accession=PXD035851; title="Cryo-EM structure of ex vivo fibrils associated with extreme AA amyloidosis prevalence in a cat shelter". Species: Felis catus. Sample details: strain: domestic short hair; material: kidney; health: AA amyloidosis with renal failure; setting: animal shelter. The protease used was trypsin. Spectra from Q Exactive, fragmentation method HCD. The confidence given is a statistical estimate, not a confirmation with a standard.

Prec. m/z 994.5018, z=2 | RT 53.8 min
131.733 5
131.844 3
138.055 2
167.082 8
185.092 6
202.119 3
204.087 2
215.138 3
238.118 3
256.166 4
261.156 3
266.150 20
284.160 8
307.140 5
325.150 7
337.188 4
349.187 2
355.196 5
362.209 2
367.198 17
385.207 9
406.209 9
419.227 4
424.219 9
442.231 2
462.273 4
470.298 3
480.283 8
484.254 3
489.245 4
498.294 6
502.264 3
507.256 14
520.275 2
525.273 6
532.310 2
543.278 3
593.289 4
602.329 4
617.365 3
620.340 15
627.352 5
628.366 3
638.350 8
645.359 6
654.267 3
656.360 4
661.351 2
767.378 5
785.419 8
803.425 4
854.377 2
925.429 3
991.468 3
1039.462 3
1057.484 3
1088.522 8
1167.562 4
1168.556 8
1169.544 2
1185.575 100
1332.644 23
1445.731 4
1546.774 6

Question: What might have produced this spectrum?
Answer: SAPSVTLFPPSNEELSANK - very high

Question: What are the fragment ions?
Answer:
| m/z | ion |
|---|---|
| 167.082 | PS-H2O internal |
| 185.092 | PS internal |
| 215.138 | TL internal |
| 238.118 | b3-H2O |
| 261.156 | y2 |
| 266.150 | PSV-H2O internal |
| 284.160 | PSV internal |
| 325.150 | b4-H2O |
| 355.196 | APSV internal |
| 362.209 | TLF internal |
| 385.207 | PSVT internal |
| 419.227 | y4 |
| 424.219 | b5-H2O |
| 442.231 | b5 |
| 498.294 | PSVTL internal |
| 525.273 | b6-H2O |
| 532.310 | y5 |
| 543.278 | b6 |
| 593.289 | y11++ |
| 628.366 | a7 |
| 638.350 | b7-H2O |
| 645.359 | PSVTLF internal |
| 656.360 | b7 |
| 661.351 | y6 |
| 785.419 | b8-H2O |
| 803.425 | b8 |
| 991.468 | y9 |
| 1088.522 | y10 |
| 1167.562 | y11-H2O |
| 1168.556 | y11-NH3 |
| 1185.575 | y11 |
| 1332.644 | y12 |
| 1445.731 | y13 |
| 1546.774 | y14 |

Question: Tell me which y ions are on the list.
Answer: y2, y4, y5, y6, y9, y10, y11, y12, y13 and y14.

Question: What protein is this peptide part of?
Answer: Ig lambda variable (A0A291NHA9), residues 135 to 153 (not unique: other genes encoding it, 20).